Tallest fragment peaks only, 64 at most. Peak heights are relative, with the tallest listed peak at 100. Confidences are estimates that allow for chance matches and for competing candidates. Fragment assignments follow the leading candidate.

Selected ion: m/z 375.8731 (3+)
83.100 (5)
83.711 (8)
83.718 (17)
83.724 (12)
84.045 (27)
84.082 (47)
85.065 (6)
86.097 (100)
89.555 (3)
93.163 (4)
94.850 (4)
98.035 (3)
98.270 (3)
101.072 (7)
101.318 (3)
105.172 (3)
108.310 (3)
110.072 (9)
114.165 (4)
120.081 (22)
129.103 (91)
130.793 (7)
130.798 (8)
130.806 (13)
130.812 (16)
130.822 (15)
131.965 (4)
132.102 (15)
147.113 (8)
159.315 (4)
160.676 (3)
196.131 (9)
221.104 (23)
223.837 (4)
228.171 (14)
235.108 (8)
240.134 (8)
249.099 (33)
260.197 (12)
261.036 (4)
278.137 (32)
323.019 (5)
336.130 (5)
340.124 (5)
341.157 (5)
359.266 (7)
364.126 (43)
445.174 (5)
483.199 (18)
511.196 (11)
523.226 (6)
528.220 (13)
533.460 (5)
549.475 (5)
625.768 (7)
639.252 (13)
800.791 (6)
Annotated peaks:
132.102	y_1
260.197	y_2
359.266	y_3
249.099	b_2
364.126	b_3
511.196	b_4
639.252	b_5
84.045	a_1
221.104	a_2
336.130	a_3
483.199	a_4
228.171	internal KV
528.220	internal HDFQ
84.082	immonium K-NH3
86.097	immonium L/I
101.072	immonium Q
110.072	immonium H
120.081	immonium F
Plausible peptides:
1. (-17.03)-QHDFQKVKL	near certain
Elemental formula: C52H80N14O14
Monoisotopic mass: 1124.5978 Da
Precursor mass error: -0.3 ppm
Matched intensity: 54%
Taxon: Homo sapiens
Observed mass: 1124.597 Da

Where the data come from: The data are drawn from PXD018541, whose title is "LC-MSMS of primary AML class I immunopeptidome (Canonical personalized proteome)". The specimen is from Homo sapiens. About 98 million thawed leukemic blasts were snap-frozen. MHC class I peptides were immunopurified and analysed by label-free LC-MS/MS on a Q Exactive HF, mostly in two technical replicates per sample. Recorded for this sample: material: leukemic blasts; clinical group: acute myeloid leukemia; extract: MHC class I peptides. No protease digestion was performed before the peptides were measured. The experiment used Q Exactive HF as its mass spectrometer.